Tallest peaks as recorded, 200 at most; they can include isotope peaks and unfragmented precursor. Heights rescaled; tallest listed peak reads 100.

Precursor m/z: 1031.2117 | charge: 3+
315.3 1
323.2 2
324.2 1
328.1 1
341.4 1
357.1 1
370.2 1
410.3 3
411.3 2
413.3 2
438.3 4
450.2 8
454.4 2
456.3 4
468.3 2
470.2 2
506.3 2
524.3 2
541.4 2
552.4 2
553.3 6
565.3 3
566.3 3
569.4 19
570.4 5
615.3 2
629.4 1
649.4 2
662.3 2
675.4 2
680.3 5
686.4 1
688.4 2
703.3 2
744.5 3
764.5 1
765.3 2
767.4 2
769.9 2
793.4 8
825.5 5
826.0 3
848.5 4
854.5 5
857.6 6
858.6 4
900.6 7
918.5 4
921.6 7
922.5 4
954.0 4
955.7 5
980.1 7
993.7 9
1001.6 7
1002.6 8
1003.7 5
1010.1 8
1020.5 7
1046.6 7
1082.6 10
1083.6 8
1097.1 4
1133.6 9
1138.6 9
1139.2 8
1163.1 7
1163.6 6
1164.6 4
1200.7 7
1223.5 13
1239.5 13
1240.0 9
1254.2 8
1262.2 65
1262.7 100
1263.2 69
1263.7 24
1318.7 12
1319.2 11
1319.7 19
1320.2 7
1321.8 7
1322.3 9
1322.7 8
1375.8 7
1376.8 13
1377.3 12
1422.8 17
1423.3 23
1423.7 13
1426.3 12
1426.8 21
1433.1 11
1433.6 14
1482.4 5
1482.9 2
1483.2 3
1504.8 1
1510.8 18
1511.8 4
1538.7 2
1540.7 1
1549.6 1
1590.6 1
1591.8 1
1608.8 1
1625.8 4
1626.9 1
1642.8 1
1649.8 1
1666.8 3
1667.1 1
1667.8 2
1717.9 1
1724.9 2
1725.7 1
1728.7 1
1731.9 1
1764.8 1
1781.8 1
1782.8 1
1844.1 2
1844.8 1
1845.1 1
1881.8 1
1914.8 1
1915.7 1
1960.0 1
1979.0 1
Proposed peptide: KLVDLPSFTPIVDQYGNAIVKIDDSDTK
Certainty: 99%
PTMs: none
Calculated mass: 3090.6125 Da
Error: +0.3 ppm
Intensity explained: 27%
Bond coverage: 16 of 27
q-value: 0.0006
Measured neutral mass: 3090.613 Da
Peaks accounted for: 450.2 y4; 565.3 y5; 680.3 y6; 793.4 y7; 921.6 y8; 1020.5 y9; 1133.6 y10; 1318.7 y12; 1375.8 y13; 1666.8 y15; 1262.2 y23++; 1482.4 y27++; 456.3 b4; 569.4 b5; 900.6 b8; 1001.6 b9; 980.1 b18++; 1321.8 b24++; 1422.8 b26++; 1002.6 y9-H2O; 323.2 b3-H2O; 438.3 b4-H2O; 552.4 b5-NH3; 570.4 b5 13C; 922.5 y8 13C; 1003.7 y9-H2O 13C

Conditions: The sample material stems from Acidithiobacillus caldus. Recorded for this sample: material: planktonic cells. The peptides come from proteins digested with trypsin. Measurements were performed with LTQ Orbitrap Elite as the instrument. Fragment masses are of low resolution, good to about 0.5 m/z.